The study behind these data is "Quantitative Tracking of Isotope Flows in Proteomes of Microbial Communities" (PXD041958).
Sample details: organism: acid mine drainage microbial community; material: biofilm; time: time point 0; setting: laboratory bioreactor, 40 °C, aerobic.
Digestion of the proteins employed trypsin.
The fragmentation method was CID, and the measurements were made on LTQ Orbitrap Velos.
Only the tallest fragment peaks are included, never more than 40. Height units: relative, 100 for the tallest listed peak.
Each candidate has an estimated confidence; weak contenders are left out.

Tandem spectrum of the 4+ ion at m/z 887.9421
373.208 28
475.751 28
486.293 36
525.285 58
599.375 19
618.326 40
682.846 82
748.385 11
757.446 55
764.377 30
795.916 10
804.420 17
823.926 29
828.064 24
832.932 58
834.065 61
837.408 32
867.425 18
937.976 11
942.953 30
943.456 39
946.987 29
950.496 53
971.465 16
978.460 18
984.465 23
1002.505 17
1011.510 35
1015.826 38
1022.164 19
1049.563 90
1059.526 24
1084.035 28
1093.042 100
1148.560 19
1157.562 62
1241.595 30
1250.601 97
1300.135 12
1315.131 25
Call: VIDHSGVEIVWEYEDIGLDCLDKYGTLLPEK (90%)
Modified residues: none | Theoretical neutral mass: 3547.7433 Da | Precursor mass error: -1.1 ppm | Backbone bonds with an ion: 14 of 30
Assigned peaks:
y19²⁺	1093.042
y21²⁺	1250.601
b10	1049.563
b12²⁺	682.846
y20²⁺	1157.562
y21³⁺	834.065
y15²⁺	832.932
b10²⁺	525.285
y7	757.446
b9	950.496
b11²⁺	618.326
b16²⁺ 13C	943.456
y4	486.293
y18²⁺	1011.510
b8	837.408
b16²⁺	942.953
y21-H2O²⁺	1241.595
b13²⁺	764.377
y17²⁺	946.987
y15-H2O²⁺	823.926
y19-H2O²⁺	1084.035
b9²⁺	475.751
y3	373.208
b23²⁺	1315.131
b28³⁺	1059.526
y5	599.375
y20-H2O²⁺	1148.560
y14²⁺	804.420
y18-H2O²⁺	1002.505
b17²⁺	971.465
y22²⁺	1300.135
y17-H2O²⁺	937.976